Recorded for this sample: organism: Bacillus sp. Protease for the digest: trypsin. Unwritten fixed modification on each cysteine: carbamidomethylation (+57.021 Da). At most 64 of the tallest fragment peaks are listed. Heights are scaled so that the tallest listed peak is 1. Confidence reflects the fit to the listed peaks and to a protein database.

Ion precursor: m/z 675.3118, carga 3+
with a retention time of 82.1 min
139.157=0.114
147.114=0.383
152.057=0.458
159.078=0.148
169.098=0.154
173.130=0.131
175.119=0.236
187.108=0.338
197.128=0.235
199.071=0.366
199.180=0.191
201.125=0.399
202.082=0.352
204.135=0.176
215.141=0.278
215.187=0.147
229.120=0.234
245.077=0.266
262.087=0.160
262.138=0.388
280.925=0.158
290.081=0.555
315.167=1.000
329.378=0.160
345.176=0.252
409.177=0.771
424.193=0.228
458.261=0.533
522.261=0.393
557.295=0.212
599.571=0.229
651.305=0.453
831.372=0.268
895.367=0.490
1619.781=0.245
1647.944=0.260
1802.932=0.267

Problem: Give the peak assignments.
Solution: y1 (147.114), y2 (262.138), y3 (409.177), y4 (522.261), y5 (651.305), y7 (895.367), b2 (202.082), b3 (315.167), b5 (557.295), y3-CH4SO (345.176), y4-CH4SO (458.261), y7-CH4SO (831.372)

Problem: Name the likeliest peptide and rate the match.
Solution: NSLIEAVCELDEELM[Oxidation]DK [99%]

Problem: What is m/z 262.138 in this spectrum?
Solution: The peak at m/z 262.138 belongs to y2, i.e. the last 2 residues (DK), charge 1+.

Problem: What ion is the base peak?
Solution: The ion at m/z 315.167 is b3, corresponding to the first 3 residues (NSL), charge 1+.

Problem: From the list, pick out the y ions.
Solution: y1, y2, y3, y4, y5 and y7.

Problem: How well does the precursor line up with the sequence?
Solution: The error is +0.5 ppm, given a calculated m/z of 675.3115.